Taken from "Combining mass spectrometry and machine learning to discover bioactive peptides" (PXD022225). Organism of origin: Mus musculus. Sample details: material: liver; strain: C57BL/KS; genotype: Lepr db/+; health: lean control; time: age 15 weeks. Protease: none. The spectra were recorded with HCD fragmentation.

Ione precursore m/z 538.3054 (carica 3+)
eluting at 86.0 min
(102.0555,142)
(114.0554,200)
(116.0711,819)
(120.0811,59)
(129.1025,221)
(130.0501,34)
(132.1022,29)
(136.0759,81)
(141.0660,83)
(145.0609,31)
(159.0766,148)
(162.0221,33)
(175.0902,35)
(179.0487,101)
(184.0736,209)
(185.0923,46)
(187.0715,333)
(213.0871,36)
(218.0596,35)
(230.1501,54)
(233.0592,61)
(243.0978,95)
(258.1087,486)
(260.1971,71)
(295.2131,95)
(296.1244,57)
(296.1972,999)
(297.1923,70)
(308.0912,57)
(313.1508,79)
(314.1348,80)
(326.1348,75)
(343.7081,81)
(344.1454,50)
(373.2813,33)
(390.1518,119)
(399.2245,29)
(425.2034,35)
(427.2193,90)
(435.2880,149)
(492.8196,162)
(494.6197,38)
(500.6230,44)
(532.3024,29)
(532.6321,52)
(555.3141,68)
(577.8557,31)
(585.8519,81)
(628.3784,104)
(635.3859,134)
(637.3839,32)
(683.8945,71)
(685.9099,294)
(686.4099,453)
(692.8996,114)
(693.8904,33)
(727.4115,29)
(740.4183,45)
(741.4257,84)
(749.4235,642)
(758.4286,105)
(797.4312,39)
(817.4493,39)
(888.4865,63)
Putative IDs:
  [Acetyl]-AETVADTRRLITKP - 0.90
Modified residues: acetylation on the N-terminus
Calculated monoisotopic mass: 1611.8944 Da
Mass error: -0.0 ppm
Backbone bonds with an ion: 6 of 13
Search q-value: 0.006
From protein: Sorting nexin-3 (Snx3, O70492)
Residues: 2-15
What each peak is: 102.0555 [Imm-E]; 114.0554 [b1]; 116.0711 [y1]; 243.0978 [b2]; 326.1348 [b3-H2O]; 344.1454 [b3]; 425.2034 [b4-H2O]; 492.8196 [y8++]; 500.6230 [y13+++]; 532.3024 [parent-H2O+++]; 532.6321 [parent-NH3+++]; 585.8519 [y10++]; 635.3859 [y11++]; 685.9099 [y12++]; 686.4099 [y12++ M+1]; 740.4183 [b13-H2O++]; 741.4257 [y13-H2O++]; 749.4235 [b13++]